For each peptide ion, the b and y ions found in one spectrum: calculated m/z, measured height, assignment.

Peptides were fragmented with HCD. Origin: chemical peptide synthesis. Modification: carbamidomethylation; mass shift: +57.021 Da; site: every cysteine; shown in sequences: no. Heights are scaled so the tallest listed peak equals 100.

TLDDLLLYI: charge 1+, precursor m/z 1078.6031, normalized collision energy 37
215.139	100	b2+
330.166	54	b3+
445.193	64	b4+
558.277	41	b5+

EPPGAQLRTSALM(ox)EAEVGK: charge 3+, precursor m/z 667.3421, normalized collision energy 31
147.113	12	y1+
204.134	23	y2+
227.103	7	b2+
303.203	21	y3+
390.184	2	y7++
432.245	7	y4+
503.282	9	y5+
632.325	12	y6+
654.335	9	y12++
710.877	11	y13++
774.906	20	y14++
779.360	18	y7+
810.425	12	y15++
838.935	33	y16++
887.462	100	y17++
892.444	7	y8+

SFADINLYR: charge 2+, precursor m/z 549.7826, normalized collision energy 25
175.119	4	y1+
235.108	63	b2+
306.145	13	b3+
338.182	8	y2+
339.700	1	y5++
397.214	1	y6++
421.172	13	b4+
432.732	3	y7++
451.266	6	y3+
506.267	9	y8++
534.256	4	b5+
565.309	30	y4+
648.299	1	b6+
678.393	21	y5+
761.383	1	b7+
793.420	38	y6+
864.457	100	y7+
924.446	1	b8+
1011.526	1	y8+

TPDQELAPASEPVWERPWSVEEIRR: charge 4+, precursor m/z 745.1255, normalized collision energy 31
175.119	13	y1+
199.108	7	b2+
222.656	3	y3++
314.135	6	b3+
442.193	7	b4+
548.286	5	y12+++
571.236	10	b5+
586.315	4	y9++
613.660	27	y14+++
664.365	4	y10++
684.320	7	b6+
685.685	3	y16+++
709.364	5	y17+++
728.886	3	y11++
741.715	100	y18+++
755.357	11	b7+
765.394	42	y19+++
803.089	10	y20+++
821.926	5	y12++
846.103	9	y21+++
888.789	3	y22+++
919.987	24	y14++
927.131	3	y23+++
1010.479	5	b10+
1028.024	6	y16++
1063.542	4	y17++
1112.069	8	y18++

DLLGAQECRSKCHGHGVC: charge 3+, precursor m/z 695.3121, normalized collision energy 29
179.048	20	y1+
229.118	54	b2+
278.117	2	y2+
335.138	2	y3+
342.202	6	b3+
399.224	4	b4+
413.658	1	y7++
470.261	2	b5+
472.197	5	y4+
521.221	1	y9++
529.219	6	y5+
599.272	1	y10++
666.278	4	y6+
679.287	4	y11++
709.829	1	b12++
743.808	6	y12++
778.359	1	b13++
806.870	1	b14++
807.838	13	y13++
826.308	4	y7+
843.356	14	y14++
871.867	100	y15++
875.399	3	b15++
903.910	1	b16++
928.409	48	y16++
953.444	5	b17++
1041.435	1	y9+

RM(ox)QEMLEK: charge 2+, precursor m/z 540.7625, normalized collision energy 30
147.113	100	y1+
276.155	49	y2+
281.126	10	b4++
346.646	30	b5++
389.239	15	y3+
403.188	4	b6++
432.202	3	b3+
520.280	9	y4+
561.245	23	b4+
692.285	67	b5+
777.381	32	y6+
805.370	70	b6+
924.417	5	y7+
934.412	71	b7+

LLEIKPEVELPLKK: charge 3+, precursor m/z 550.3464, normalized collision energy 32
147.113	9	y1+
227.175	36	b2+
243.176	5	y4++
275.208	11	y2+
299.718	3	y5++
356.218	11	b3+
388.292	2	y3+
413.773	2	y7++
469.302	3	b4+
485.345	43	y4+
526.305	1	b9++
526.821	21	y9++
590.869	40	y10++
598.429	13	y5+
647.411	18	y11++
711.932	62	y12++
727.471	10	y6+
768.474	56	y13++
823.492	3	b7+
826.540	6	y7+
922.561	2	b8+
955.582	3	y8+
1051.603	9	b9+
1052.635	100	y9+
1164.688	1	b10+
1180.730	4	y10+
1261.740	2	b11+
1293.814	1	y11+

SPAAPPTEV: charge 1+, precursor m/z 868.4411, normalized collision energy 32
185.092	1	b2+
247.129	1	y2+
256.129	6	b3+
327.166	5	b4+
348.177	1	y3+
424.219	2	b5+
445.229	9	y4+
521.272	1	b6+
542.282	100	y5+
613.319	2	y6+
622.320	1	b7+
684.356	1	y7+
751.362	1	b8+
781.409	1	y8+

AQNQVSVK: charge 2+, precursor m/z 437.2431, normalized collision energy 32
147.113	31	y1+
200.103	40	b2+
246.181	10	y2+
314.146	3	b3+
333.213	51	y3+
401.725	2	y7++
432.282	24	y4+
442.204	2	b4+
560.340	12	y5+
674.383	100	y6+
802.442	3	y7+

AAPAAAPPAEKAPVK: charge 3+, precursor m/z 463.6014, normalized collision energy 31
143.081	14	b2+
147.113	44	y1+
240.134	100	b3+
311.171	87	b4+
343.234	22	y3+
382.208	35	b5+
420.253	18	y8++
453.246	33	b6+
468.779	61	y9++
539.816	66	y11++
550.298	63	b7+
575.335	9	y12++
671.409	22	y6+
839.499	29	y8+

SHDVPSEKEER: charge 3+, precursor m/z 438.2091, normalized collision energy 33
175.119	100	y1+
220.100	11	b4++
225.098	59	b2+
304.162	36	y2+
340.125	34	b3+
389.190	14	y6++
433.204	47	y3+
437.717	92	y7++
439.194	54	b4+
536.246	27	b5+
561.299	47	y4+
690.342	25	y5+
777.374	25	y6+
874.427	44	y7+

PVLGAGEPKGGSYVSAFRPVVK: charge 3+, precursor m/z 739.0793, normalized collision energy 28
147.113	25	y1+
197.128	66	b2+
246.181	9	y2+
310.213	23	b3+
367.234	7	b4+
438.271	9	b5+
624.335	15	b7+
796.451	47	y15++
816.509	8	y7+
860.973	8	y16++
887.468	9	b18++
889.483	18	y17++
903.541	24	y8+
925.002	12	y18++
953.513	50	y19++
1010.055	100	y20++
1035.062	14	b21++
1059.589	11	y21++

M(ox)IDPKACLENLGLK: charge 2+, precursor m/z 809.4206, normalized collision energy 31
147.113	11	y1+
260.197	5	y2+
261.127	14	b2+
317.218	10	y3+
376.154	24	b3+
430.302	4	y4+
537.752	1	b9++
544.345	6	y5+
573.321	7	y10++
594.773	4	b10++
621.847	100	y11++
651.315	1	b11++
672.339	2	b6+
673.388	4	y6+
679.361	6	y12++
786.472	4	y7+
945.453	1	b8+
946.503	10	y8+
1017.540	24	y9+
1074.496	1	b9+
1145.635	3	y10+
1188.539	1	b10+
1242.688	32	y11+
1357.714	5	y12+